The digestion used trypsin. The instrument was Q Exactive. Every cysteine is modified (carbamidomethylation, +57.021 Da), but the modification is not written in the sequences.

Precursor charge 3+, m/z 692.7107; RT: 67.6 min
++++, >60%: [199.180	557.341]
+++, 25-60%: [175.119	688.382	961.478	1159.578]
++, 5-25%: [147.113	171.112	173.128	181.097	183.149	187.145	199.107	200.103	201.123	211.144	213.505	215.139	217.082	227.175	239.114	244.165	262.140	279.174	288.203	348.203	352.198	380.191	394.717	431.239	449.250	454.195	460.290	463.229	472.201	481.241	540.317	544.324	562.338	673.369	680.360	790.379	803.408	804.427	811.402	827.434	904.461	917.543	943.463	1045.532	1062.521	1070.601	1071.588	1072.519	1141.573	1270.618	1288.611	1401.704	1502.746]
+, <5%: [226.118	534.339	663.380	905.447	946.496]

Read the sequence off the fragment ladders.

Neutral precursor mass: 2075.110 Da, from m/z 692.7107 at charge 3+.

In the y series, reading runs from the C-terminus and begins at water plus a proton (19.018):
y1 175.119: +156.101 = R
y2 288.203: +113.084 = L/I
y4 460.290: +172.087 = possibly A + T
y5 557.341: +97.051 = P
y6 688.382: +131.041 = M
y7 803.408: +115.026 = D
y8 904.461: +101.053 = T
y9 961.478: +57.017 = G
y10 1062.521: +101.043 = T
y11 1159.578: +97.057 = P
y12 1288.611: +129.033 = E
y13 1401.704: +113.093 = L/I
y14 1502.746: +101.042 = T
From: last y ion; to: whole peptide (MH+); difference: 573.37 = an unread stretch

b-ion ladder, read starting at the N-terminus, from a single proton (1.007):
b2 227.175: +226.168 = possibly L/I + L/I
b? 917.543: +690.368 = an unread stretch

Between the cleavages of b 227.175 and y 1502.746, by the precursor mass: 347.20 = an unread stretch

So far the sequence reads (226.168 Da)(347.20 Da)TLEPTGTDMP(172.087 Da)LR, with masses in place of the unread parts. Each L may be isoleucine.

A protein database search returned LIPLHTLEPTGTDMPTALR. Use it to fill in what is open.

LI weighs 226.168, for the gap of 226.168.
PLH weighs 347.196, for the gap of 347.20.
TA weighs 172.085, for the gap of 172.087.
Total: 2075.109 Da calculated, 2075.110 Da from the precursor.

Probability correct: 99%
Interpreted peaks: 171.11 internal PT-CO, 175.12 y1, 181.10 internal PT-H2O, 183.15 internal IP-CO, 187.15 internal TL-CO, 199.11 internal PT, 199.18 a2, 211.14 internal IP, 215.14 internal TL, 217.08 internal TD, 227.18 b2, 239.11 internal HT, 279.17 y5++, 288.20 y2, 348.20 internal PLH, 352.20 internal LHT, 449.25 internal PLHT, 460.29 y4, 472.20 internal PTGTD, 481.24 y9++, 540.32 y5-NH3, 557.34 y5, 562.34 internal PLHTL, 688.38 y6, 803.41 y7, 811.40 y15-H2O++, 904.46 y8, 917.54 b8, 943.46 y9-H2O, 961.48 y9, 1062.52 y10, 1141.57 y11-H2O, 1159.58 y11, 1270.62 y12-H2O, 1288.61 y12, 1401.70 y13, 1502.75 y14